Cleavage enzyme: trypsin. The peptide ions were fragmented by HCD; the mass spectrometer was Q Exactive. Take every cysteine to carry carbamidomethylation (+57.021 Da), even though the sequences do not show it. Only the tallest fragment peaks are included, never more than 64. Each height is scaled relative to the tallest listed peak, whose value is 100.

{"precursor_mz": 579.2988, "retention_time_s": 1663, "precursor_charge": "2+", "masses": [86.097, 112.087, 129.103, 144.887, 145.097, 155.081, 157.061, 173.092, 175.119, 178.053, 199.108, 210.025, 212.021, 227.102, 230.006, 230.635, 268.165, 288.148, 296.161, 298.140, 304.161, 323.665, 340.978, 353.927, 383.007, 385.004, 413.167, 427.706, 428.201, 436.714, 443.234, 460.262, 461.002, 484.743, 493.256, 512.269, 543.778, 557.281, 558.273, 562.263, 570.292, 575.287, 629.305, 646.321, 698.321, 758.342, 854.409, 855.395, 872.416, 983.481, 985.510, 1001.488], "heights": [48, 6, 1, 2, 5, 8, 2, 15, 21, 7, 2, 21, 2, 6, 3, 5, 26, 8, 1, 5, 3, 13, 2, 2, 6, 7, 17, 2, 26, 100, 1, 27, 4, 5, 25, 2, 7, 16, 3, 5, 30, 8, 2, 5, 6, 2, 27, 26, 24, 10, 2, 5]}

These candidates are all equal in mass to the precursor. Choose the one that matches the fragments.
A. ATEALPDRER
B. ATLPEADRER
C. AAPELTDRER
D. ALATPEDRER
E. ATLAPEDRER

B, namely ATLPEADRER. b and y ions matched to peaks: 9 for A, 14 for B, 6 for C, 6 for D and 11 for E.

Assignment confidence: 99%
Ions assigned: 86.097 -> Imm-L/I | 112.087 -> Imm-R-NH3 | 145.097 -> a(2) | 155.081 -> b(2)-H2O | 173.092 -> b(2) | 175.119 -> y(1) | 199.108 -> internal-PE-CO | 227.102 -> internal-PE | 268.165 -> b(3)-H2O | 298.140 -> internal-PEA | 304.161 -> y(2) | 323.665 -> y(5)++ | 413.167 -> internal-PEAD | 427.706 -> y(7)-H2O++ | 428.201 -> y(7)-NH3++ | 436.714 -> y(7)++ | 443.234 -> y(3)-NH3 | 460.262 -> y(3) | 484.743 -> y(8)-NH3++ | 493.256 -> y(8)++ | 512.269 -> b(5) | 543.778 -> y(9)++ | 557.281 -> y(4)-H2O | 570.292 -> precursor-H2O++ | 575.287 -> y(4) | 629.305 -> y(5)-NH3 | 646.321 -> y(5) | 758.342 -> y(6)-NH3 | 854.409 -> y(7)-H2O | 855.395 -> y(7)-NH3 | 872.416 -> y(7) | 983.481 -> b(9) | 985.510 -> y(8)